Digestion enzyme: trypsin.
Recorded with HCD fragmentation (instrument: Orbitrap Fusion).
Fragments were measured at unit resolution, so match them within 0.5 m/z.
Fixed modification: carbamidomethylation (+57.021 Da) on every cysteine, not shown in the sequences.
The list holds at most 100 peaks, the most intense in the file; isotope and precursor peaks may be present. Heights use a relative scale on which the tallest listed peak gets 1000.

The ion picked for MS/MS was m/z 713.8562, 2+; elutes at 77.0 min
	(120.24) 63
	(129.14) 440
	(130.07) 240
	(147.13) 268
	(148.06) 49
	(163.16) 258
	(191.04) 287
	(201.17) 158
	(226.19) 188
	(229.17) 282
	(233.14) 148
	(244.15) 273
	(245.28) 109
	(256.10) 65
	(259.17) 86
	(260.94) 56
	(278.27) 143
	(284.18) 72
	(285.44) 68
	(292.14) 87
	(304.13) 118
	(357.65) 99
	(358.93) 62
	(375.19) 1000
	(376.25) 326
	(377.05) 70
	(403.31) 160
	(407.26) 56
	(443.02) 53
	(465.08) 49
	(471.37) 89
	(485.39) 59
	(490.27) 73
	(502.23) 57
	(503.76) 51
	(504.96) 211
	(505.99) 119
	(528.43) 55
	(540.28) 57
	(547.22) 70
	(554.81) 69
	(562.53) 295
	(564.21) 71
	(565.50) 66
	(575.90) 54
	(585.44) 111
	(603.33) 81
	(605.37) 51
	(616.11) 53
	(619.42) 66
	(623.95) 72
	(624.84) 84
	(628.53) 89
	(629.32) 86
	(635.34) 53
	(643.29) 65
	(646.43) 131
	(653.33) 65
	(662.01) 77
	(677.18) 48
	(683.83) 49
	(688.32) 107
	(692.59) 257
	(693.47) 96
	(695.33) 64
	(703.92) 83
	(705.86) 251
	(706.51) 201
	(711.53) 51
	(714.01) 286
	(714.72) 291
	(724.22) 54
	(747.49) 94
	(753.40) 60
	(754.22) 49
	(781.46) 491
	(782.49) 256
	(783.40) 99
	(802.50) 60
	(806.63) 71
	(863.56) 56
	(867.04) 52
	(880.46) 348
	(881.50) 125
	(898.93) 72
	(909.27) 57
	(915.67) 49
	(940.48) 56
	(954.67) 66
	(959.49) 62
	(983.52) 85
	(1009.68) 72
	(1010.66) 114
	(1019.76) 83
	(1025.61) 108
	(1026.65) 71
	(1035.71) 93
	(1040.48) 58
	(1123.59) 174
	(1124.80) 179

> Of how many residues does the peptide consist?
Residues: 12.

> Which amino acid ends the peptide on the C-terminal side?
Lysine, written K.

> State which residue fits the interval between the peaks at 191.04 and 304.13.
They sit 113.09 apart, and that matches leucine or isoleucine (L/I) (residue mass 113.08).

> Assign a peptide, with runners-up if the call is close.
(+43.01)-FIDKVGAYDPMK
Probability: 90%

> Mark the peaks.
147.13 -> y(1), 278.27 -> y(2), 375.19 -> y(3), 490.27 -> y(4), 653.33 -> y(5), 781.46 -> y(7), 880.46 -> y(8), 504.96 -> y(9) 2+, 1123.59 -> y(10), 562.53 -> y(10) 2+, 191.04 -> b(1), 304.13 -> b(2), 547.22 -> b(4), 646.43 -> b(5), 129.14 -> y(1)-H2O, 635.34 -> y(5)-H2O, 163.16 -> a(1), 120.24 -> imm F, 376.25 -> y(3) iso1, 782.49 -> y(7) iso1, 881.50 -> y(8) iso1